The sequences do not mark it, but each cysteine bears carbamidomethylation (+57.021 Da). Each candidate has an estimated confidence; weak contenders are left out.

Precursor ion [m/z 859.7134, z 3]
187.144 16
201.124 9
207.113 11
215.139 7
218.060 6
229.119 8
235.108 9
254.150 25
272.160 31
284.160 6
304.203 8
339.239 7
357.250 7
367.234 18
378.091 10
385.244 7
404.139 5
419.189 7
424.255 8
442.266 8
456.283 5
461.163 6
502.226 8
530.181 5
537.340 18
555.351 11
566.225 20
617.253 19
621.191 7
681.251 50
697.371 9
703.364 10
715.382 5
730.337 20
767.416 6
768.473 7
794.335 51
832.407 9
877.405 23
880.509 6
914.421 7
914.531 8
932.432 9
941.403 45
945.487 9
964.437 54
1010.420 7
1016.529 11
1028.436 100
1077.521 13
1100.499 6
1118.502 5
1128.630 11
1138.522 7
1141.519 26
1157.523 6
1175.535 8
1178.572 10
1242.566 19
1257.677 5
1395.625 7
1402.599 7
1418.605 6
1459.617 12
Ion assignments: 419.189 (y(3) +DER), 566.225 (y(4) +M[+15.9949]), 681.251 (y(5) +D), 794.335 (y(6) +L), 941.403 (y(7) +F), 1028.436 (y(8) +S), 1141.519 (y(9) +L), 1242.566 (y(10) +T), 1402.599 (y(11) +C), 1459.617 (y(12) +G), 272.160 (b(3) +VAT), 385.244 (b(4) +I), 442.266 (b(5) +G), 555.351 (b(6) +L), 715.382 (b(7) +C), 932.432 (b(9) +GC), 1175.535 (b(11) +WG), 502.226 (y(4)-CH4SO), 617.253 (y(5)-CH4SO), 730.337 (y(6)-CH4SO), 877.405 (y(7)-CH4SO), 964.437 (y(8)-CH4SO), 1010.420 (y(8)-H2O), 1077.521 (y(9)-CH4SO), 1178.572 (y(10)-CH4SO), 1395.625 (y(12)-CH4SO), 254.150 (b(3)-H2O), 367.234 (b(4)-H2O), 424.255 (b(5)-H2O), 537.340 (b(6)-H2O), 697.371 (b(7)-H2O), 914.421 (b(9)-H2O), 1100.499 (b(10)-H2O), 1157.523 (b(11)-H2O), 1418.605 (b(13)-H2O), 357.250 (a(4)), 187.144 (int TI-CO), 201.124 (int LS), 207.113 (int SF-CO), 215.139 (int TI), 218.060 (int CG), 229.119 (int LD), 235.108 (int SF), 378.091 (int CGC), 404.139 (int GCW), 461.163 (int GCWG)
Possible sequences:
  VATIGLCGCWGCTLSFLDM[+15.9949]DER, probability 0.99
Modifications: oxidation on M19; Calculated mass: 2576.1168 Da; Precursor mass error: +0.6 ppm; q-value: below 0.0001; Neutral mass: 2576.118 Da; Order taken from the database: V1-T3, G8-C9, D20-R22

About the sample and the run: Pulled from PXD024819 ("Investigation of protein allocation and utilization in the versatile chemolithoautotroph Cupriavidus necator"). The sample under study is from Cupriavidus necator H16. Conditions of this sample: strain: H16 (DSM 428); genome: GCA_000009285.2; material: whole cells; setting: chemostat steady state; medium: minimal medium, ammonium limitation (fructose carbon source); dilution rate: 0.25 per hour. Digestion: trypsin. The measurements used Q Exactive HF as the mass spectrometer and HCD for fragmentation.